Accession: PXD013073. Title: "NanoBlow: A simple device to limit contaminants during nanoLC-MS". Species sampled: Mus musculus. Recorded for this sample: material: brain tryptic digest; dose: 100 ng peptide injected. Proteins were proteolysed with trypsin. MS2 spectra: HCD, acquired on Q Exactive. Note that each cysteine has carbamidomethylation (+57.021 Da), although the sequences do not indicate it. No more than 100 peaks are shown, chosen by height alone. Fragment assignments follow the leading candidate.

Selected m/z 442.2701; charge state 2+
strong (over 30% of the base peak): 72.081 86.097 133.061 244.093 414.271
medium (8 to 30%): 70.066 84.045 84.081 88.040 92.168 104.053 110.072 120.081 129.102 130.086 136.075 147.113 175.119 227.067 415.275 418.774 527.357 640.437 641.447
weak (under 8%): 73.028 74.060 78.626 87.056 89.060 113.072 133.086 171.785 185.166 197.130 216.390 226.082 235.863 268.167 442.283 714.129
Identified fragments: L/I immonium = 86.097, y4 = 414.271, b2 = 244.093, a1 = 88.040, P immonium = 70.066, y5 = 527.357, y1-H2O = 129.102, K-NH3 immonium = 84.081, y1 = 147.113, b2-NH3 = 227.067, y4 isotope = 415.275, y6 = 640.437, Q-NH3 immonium = 84.045, y1-NH3 = 130.086, b2-H2O = 226.082, IPG internal = 268.167
Proposed peptide: DQLIPGLK 0.99
Theoretical neutral mass: 882.5175 Da | Cleavages seen: 4 of 7 | From protein: Pterin-4-alpha-carbinolamine dehydratase 2 (Pcbd2, Q9CZL5) | Position in protein: 47-54 | Protein's organism: Mus musculus | Observed mass: 882.526 Da | Residues whose order the peaks leave open: D1-Q2, P5-L7